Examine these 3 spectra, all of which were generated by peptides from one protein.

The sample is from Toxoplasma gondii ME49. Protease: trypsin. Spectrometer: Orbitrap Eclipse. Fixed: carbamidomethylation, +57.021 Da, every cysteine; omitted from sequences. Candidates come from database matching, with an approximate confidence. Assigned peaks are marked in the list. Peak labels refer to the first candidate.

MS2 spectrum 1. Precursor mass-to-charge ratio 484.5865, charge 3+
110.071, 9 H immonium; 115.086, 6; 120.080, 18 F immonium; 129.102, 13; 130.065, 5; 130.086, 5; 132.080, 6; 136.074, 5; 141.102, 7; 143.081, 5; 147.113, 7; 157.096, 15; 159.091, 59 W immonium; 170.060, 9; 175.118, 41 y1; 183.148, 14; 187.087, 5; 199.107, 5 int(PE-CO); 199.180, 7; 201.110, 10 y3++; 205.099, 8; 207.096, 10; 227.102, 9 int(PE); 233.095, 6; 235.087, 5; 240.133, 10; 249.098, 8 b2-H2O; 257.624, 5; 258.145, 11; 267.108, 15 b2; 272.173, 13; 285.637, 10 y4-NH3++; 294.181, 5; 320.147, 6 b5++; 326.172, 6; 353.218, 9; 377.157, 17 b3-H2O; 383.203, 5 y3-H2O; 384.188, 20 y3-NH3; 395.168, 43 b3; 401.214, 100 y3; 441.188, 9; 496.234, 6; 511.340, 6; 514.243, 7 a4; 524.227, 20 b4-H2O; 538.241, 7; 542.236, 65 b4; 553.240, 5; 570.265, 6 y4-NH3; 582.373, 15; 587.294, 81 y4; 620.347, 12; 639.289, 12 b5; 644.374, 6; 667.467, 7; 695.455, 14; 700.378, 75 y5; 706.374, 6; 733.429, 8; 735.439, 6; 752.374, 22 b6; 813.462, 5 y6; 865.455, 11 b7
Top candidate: EHQFPILWPER
Est. probability: 0.99
Other possibilities: none in contention

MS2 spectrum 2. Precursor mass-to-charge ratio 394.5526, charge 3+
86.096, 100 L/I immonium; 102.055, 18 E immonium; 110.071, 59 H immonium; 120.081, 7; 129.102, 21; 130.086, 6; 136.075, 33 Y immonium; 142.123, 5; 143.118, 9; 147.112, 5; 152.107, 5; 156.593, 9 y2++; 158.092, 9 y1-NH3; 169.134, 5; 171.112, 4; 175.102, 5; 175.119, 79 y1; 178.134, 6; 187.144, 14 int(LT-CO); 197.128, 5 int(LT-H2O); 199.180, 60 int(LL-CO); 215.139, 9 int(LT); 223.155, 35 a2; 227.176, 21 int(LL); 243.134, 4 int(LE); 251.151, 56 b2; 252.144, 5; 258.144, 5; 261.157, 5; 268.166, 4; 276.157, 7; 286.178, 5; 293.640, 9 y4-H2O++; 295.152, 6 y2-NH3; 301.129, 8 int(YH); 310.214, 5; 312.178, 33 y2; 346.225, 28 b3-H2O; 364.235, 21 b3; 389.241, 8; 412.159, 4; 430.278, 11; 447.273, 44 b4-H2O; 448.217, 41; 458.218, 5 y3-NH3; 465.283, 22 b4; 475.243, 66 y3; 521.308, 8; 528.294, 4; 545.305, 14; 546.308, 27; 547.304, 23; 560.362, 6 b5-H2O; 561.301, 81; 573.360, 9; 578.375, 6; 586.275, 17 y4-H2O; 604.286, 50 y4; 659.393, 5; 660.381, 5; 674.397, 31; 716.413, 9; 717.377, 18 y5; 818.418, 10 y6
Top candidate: HLLTLEYHR
Est. probability: 0.99
Other possibilities: none in contention

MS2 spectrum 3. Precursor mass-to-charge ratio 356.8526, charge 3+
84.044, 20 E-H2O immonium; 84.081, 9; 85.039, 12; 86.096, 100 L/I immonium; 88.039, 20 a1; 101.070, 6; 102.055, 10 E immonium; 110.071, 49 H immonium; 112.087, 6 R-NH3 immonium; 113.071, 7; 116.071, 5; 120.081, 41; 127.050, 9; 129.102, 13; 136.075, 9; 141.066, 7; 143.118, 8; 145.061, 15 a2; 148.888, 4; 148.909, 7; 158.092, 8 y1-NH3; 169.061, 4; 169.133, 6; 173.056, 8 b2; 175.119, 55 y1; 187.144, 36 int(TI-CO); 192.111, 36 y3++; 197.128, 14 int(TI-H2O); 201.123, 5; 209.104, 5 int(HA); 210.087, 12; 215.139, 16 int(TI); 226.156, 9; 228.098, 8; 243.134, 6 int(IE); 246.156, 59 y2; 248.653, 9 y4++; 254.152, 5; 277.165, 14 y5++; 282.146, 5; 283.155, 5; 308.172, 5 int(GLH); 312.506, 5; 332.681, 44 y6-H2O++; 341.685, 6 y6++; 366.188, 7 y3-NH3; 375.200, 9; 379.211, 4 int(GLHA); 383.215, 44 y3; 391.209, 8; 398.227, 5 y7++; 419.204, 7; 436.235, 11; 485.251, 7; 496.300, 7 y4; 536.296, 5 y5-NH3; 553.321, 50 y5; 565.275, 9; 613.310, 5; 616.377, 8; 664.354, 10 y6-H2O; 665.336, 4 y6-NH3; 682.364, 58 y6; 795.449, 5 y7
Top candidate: DGTIEGLHAR
Est. probability: 0.99
Other possibilities: none in contention

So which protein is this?
Uncharacterized protein (TGME49_258458, S8F116).

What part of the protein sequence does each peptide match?
DGTIEGLHAR (92-101), HLLTLEYHR (174-182), EHQFPILWPER (224-234).

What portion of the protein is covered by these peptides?
They cover 30 of 260 residues (12%).